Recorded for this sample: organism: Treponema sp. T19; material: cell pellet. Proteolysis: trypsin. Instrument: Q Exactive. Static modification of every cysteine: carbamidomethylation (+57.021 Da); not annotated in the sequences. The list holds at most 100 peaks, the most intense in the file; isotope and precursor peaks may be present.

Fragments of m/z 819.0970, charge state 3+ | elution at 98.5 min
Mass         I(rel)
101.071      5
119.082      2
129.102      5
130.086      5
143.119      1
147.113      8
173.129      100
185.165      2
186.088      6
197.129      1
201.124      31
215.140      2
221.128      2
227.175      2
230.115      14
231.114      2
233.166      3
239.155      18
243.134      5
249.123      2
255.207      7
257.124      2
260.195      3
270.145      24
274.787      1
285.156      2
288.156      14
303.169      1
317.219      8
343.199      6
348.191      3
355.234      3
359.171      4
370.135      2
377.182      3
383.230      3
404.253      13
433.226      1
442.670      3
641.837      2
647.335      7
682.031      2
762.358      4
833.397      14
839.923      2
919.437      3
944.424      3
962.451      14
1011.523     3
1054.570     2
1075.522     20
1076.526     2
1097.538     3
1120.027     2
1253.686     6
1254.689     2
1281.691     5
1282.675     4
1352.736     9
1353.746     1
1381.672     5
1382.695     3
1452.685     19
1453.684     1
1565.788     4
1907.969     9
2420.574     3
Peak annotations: no assignments
Possible sequences: unassigned